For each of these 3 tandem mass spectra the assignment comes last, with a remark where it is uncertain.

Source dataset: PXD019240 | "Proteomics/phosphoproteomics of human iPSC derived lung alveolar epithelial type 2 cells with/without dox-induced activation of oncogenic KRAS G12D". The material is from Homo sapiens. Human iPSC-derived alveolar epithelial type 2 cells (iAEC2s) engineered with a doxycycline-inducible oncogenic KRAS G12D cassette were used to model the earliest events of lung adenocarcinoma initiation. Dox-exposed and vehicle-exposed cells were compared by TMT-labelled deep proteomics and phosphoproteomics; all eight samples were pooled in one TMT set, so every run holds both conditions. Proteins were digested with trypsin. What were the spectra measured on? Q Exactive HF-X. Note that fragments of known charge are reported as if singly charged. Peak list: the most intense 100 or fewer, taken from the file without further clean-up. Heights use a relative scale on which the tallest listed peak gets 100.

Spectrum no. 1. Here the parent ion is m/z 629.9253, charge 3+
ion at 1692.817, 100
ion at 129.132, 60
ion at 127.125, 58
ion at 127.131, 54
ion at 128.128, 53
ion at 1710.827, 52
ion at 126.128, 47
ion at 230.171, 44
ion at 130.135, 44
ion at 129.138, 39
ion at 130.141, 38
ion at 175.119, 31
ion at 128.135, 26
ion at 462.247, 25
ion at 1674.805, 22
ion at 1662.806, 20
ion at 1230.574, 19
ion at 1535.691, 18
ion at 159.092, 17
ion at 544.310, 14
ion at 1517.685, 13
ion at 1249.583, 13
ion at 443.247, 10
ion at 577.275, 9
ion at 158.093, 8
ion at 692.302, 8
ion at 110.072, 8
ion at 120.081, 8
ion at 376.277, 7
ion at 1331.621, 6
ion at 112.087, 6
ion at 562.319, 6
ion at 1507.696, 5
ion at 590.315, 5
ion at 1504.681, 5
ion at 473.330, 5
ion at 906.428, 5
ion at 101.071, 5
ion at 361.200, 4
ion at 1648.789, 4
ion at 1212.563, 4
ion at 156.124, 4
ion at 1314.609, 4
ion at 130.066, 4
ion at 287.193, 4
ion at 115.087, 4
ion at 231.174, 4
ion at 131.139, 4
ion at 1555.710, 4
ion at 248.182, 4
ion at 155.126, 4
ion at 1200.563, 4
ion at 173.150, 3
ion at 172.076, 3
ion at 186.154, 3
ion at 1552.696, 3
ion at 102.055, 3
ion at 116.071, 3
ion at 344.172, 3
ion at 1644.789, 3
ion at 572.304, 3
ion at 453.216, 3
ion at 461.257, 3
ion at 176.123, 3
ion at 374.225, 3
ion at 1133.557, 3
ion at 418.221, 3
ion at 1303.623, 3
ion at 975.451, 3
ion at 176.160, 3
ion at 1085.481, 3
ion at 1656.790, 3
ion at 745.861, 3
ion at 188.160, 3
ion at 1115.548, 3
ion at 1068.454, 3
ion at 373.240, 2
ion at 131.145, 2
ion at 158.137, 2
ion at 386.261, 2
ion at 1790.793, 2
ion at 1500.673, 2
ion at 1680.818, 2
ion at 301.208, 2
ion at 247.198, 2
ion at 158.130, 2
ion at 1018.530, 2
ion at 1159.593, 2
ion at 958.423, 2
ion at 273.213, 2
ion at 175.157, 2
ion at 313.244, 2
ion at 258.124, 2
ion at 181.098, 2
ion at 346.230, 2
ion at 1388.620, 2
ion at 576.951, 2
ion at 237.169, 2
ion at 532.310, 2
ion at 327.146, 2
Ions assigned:
- 175.12: y1
- 361.20: y2
- 462.25: y3
- 577.28: y4
- 692.30: y5
- 453.22: y7(2+)
- 287.19: b1
- 374.23: b2
- 158.09: y1-NH3
- 344.17: y2-NH3
- 1249.58: y10-H3PO4
- 443.25: b3-H3PO4
- 590.32: b4-H3PO4
- 346.23: a2
- 101.07: Q immonium
- 112.09: R-NH3 immonium
- 120.08: F immonium
- 159.09: W immonium
- 230.17: tag ion
- 126.13: reporter ion
- 127.13: reporter ion
- 127.13: reporter ion
- 128.13: reporter ion
- 128.14: reporter ion
- 129.13: reporter ion
- 129.14: reporter ion
- 130.14: reporter ion
- 130.14: reporter ion
- 131.14: reporter ion
- 131.15: reporter ion
- 176.12: y1+i
- 231.17: tag ion+i
Call: [+229.1629]-GSS[+79.9663]FQS[+79.9663]GRDDTWR (95%)
Precursor mass error: -0.6 ppm; Explained intensity: 59%; Cleavages seen: 8 of 12; Taxon: Homo sapiens; Precursor neutral mass: 1886.754 Da

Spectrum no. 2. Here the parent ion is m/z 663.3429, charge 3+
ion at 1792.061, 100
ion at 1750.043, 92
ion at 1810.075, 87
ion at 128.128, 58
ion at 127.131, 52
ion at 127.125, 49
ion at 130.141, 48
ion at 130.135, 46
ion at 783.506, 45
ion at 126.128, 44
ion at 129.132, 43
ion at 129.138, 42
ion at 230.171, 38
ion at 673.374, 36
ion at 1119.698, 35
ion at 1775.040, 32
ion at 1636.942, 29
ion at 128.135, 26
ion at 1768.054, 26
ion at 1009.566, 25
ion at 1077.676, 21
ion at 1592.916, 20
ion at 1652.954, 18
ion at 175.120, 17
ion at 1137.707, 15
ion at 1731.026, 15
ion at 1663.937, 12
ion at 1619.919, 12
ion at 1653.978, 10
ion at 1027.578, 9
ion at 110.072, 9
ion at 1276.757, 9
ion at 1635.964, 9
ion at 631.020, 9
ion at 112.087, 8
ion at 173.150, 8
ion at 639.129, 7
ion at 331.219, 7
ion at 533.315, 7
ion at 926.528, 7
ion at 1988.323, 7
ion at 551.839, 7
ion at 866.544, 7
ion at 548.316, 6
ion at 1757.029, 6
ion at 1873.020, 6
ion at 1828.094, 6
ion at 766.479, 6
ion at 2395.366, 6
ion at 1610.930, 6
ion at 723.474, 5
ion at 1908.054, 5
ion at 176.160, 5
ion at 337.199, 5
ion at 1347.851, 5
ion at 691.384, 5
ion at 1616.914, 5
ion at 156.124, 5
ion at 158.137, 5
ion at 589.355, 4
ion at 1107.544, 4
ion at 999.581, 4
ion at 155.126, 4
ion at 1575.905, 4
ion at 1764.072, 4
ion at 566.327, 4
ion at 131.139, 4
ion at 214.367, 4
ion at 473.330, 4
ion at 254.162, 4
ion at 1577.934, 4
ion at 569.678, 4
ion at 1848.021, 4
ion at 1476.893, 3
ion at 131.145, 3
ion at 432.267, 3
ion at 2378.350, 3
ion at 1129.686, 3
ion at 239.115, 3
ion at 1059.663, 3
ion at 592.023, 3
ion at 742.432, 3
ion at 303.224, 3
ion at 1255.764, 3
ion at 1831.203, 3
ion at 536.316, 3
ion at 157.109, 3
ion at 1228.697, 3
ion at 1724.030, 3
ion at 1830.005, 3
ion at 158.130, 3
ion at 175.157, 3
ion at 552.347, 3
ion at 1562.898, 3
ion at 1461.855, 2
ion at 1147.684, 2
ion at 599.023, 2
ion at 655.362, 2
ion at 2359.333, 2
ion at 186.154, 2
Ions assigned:
- 175.12: y1
- 783.51: y5
- 331.22: b1
- 432.27: b2
- 533.32: b3
- 157.11: y1-H2O
- 766.48: y5-NH3
- 866.54: y6-H3PO4
- 1119.70: y8-H3PO4
- 673.37: b5-H3PO4
- 926.53: b7-H3PO4
- 1107.54: b8-H3PO4
- 303.22: a1
- 112.09: R-NH3 immonium
- 230.17: tag ion
- 126.13: reporter ion
- 127.13: reporter ion
- 127.13: reporter ion
- 128.13: reporter ion
- 128.14: reporter ion
- 129.13: reporter ion
- 129.14: reporter ion
- 130.14: reporter ion
- 130.14: reporter ion
- 131.14: reporter ion
- 131.15: reporter ion
Call: [+229.1629]-TTTAS[+79.9663]PRT[+79.9663]PGPK[+229.1629]R (99%)
Precursor mass error: +0.5 ppm; Explained intensity: 45%; Cleavages seen: 5 of 12; Taxon: Homo sapiens; Precursor neutral mass: 1987.007 Da

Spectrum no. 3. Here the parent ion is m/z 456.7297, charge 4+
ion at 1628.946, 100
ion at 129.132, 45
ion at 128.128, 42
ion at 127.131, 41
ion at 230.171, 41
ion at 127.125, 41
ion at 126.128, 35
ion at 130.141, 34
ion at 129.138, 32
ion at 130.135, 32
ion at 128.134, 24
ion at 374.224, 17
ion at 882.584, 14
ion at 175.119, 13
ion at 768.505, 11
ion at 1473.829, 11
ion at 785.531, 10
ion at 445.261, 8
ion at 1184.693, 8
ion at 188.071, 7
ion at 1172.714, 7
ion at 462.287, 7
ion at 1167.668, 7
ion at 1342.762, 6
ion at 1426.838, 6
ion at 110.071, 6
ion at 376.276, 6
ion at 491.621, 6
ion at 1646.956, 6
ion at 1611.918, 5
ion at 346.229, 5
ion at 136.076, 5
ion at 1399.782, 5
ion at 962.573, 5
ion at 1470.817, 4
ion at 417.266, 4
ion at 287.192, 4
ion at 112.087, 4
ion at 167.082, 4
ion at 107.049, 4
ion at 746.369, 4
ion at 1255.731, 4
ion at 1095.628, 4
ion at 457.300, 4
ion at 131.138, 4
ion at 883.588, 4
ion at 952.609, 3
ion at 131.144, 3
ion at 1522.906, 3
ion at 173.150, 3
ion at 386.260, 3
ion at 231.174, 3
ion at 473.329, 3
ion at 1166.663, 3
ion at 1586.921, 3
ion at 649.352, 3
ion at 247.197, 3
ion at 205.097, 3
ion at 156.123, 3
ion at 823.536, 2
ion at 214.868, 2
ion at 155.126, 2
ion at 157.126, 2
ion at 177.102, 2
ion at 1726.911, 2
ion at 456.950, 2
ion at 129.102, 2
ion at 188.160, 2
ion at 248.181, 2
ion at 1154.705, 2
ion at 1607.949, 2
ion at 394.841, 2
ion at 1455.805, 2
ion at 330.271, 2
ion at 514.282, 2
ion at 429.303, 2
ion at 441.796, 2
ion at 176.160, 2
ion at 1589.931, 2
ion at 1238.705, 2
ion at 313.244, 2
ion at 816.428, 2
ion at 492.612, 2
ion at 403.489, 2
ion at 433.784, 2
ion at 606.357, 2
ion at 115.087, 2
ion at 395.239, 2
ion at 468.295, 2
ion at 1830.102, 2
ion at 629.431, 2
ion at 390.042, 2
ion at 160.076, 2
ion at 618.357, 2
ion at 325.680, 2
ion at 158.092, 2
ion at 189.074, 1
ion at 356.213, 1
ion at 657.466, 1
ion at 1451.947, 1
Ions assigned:
- 175.12: y1
- 785.53: y4
- 882.58: y5
- 441.80: y5(2+)
- 287.19: b1
- 374.22: b2
- 445.26: b3
- 158.09: y1-NH3
- 768.51: y4-NH3
- 356.21: b2-H2O
- 514.28: b4-H2O
- 346.23: a2
- 417.27: a3
- 112.09: R-NH3 immonium
- 136.08: Y immonium
- 230.17: tag ion
- 126.13: reporter ion
- 127.13: reporter ion
- 127.13: reporter ion
- 128.13: reporter ion
- 128.13: reporter ion
- 129.13: reporter ion
- 129.14: reporter ion
- 130.14: reporter ion
- 130.14: reporter ion
- 131.14: reporter ion
- 131.14: reporter ion
- 231.17: tag ion+i
- 883.59: y5+i
Call: [+229.1629]-GSASY[+79.9663]S[+79.9663]PPRK[+229.1629]R (40%); [+229.1629]-GSAS[+79.9663]YS[+79.9663]PPRK[+229.1629]R (35%); [+229.1629]-GSAS[+79.9663]Y[+79.9663]SPPRK[+229.1629]R (20%)
Taxon: Homo sapiens; Precursor neutral mass: 1822.890 Da